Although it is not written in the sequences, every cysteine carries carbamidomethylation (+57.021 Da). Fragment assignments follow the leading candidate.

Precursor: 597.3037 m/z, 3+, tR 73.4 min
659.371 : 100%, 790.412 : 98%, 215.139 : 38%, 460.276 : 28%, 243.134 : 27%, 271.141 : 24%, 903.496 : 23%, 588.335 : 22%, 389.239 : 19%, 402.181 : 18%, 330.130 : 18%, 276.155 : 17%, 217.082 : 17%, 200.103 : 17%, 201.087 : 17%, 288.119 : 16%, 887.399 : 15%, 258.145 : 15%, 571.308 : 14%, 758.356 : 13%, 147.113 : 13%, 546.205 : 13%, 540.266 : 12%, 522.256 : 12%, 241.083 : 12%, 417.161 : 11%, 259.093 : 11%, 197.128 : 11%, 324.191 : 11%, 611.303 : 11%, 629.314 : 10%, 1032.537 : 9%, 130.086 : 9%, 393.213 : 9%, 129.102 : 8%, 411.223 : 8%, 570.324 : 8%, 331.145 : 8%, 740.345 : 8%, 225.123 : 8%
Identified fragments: y1 at 147.113, y2 at 276.155, y3 at 389.239, y4 at 460.276, y5 at 588.335, y6 at 659.371, y7 at 790.412, y8 at 903.496, y9 at 1032.537, b2 at 243.134, b6 at 629.314, b7 at 758.356, b8 at 887.399, y1-H2O at 129.102, y1-NH3 at 130.086, y2-H2O at 258.145, y5-H2O at 570.324, y5-NH3 at 571.308, b2-H2O at 225.123, b3-H2O at 324.191, b4-H2O at 411.223, b5-H2O at 540.266, b6-H2O at 611.303, b7-H2O at 740.345, a2 at 215.139, int(AQ) at 200.103, int(EA) at 201.087, int(SE) at 217.082, int(EE-H2O) at 241.083, int(EE) at 259.093, int(AQA) at 271.141, int(SEA) at 288.119, int(EAE) at 330.130, int(MAQ) at 331.145, int(MAQA) at 402.181, int(SEAE) at 417.161
Assignment: ELVSEAEEIMAQAIEK
ID confidence: 99%
Mods: none
Theoretical neutral mass: 1788.8815 Da
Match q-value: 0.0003
Observed mass: 1788.889 Da
Order not shown by the fragments: E1-L2, V3-A6

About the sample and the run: Proteins were proteolysed with trypsin. The measurements used Orbitrap Exploris 480 as the mass spectrometer and HCD for fragmentation.